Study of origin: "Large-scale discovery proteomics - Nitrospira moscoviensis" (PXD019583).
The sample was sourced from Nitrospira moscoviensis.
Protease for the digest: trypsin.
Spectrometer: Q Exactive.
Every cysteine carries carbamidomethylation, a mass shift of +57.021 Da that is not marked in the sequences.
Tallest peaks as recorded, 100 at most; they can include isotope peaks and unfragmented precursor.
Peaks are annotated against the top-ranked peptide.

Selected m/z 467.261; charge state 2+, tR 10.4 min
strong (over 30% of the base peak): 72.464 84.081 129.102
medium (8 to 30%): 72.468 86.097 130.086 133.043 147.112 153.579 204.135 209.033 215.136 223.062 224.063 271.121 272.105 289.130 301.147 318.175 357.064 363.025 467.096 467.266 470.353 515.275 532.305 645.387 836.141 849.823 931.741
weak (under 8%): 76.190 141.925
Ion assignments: y1 at 147.112, y2 at 204.135, y3 at 318.175, y5 at 532.305, y6 at 645.387, b2 at 289.130, y1-H2O at 129.102, y1-NH3 at 130.086, y3-NH3 at 301.147, y5-NH3 at 515.275, b2-H2O at 271.121, b2-NH3 at 272.105, a1 at 133.043, int IT at 215.136, imm. K-NH3 at 84.081, imm. L/I at 86.097
Sequence: CKITLNGK
Confidence: very high
Alternatives: none in contention
Modified residues: only the fixed ones
Molecular formula: C39H72N12O12S
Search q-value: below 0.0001
Precursor neutral mass: 932.507 Da
Stretches of unproven order: C1-K2, T4-L5